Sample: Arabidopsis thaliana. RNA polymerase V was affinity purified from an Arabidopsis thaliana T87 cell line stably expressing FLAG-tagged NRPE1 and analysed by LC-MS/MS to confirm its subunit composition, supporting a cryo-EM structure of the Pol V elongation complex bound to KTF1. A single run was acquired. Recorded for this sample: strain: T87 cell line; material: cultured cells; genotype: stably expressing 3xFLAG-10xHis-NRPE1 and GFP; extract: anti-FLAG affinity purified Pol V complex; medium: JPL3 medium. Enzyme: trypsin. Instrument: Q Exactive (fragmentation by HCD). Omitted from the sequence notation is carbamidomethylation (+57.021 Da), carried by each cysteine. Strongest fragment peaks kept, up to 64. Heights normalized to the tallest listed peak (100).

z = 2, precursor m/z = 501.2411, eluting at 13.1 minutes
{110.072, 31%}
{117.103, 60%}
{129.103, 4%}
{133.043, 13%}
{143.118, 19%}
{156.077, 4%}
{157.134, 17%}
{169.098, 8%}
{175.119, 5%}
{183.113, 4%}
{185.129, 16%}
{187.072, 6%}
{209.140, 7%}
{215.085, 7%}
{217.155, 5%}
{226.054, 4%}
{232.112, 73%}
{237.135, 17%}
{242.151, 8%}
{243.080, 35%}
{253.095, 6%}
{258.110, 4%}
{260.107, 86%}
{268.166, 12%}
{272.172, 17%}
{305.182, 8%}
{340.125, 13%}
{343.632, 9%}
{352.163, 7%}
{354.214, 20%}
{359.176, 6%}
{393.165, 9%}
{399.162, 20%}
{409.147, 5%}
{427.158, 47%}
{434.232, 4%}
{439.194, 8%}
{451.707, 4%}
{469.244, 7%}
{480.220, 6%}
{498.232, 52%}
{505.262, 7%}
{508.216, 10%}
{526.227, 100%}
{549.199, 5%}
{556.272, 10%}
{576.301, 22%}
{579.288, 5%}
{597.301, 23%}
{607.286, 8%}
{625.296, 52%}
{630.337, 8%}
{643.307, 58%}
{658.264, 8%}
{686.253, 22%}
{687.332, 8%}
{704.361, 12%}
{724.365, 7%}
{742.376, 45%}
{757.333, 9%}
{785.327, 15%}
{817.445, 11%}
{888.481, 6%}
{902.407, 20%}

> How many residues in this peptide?
9 residues in total.

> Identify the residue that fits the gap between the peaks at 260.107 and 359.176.
For a gap of 99.069, the match is valine (V), with residue mass 99.068.

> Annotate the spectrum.
b2 260.107
a2 232.112
y6 643.307
y6-H2O 625.296
internal-SSDH 427.158
y7 742.376
imm(H) 110.072
y3 354.214
y8 902.407
b7 785.327
imm(C(cam)) 133.043
internal-SDH 340.125
y5 556.272
a7 757.333
b7²⁺ 393.165
internal-SDHV 439.194
y7-H2O 724.365
y4 469.244
internal-DHV 352.163
b3 359.176
y2 217.155
y8²⁺ 451.707

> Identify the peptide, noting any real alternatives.
VCVSSDHVV
Estimated confidence: 99%

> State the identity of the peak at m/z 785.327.
mz=785.327; ion=b7; description=the first 7 residues (VCVSSDH), charge 1+

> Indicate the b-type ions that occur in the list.
b2, b3 and b7.

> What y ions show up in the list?
y2, y3, y4, y5, y6, y7 and y8.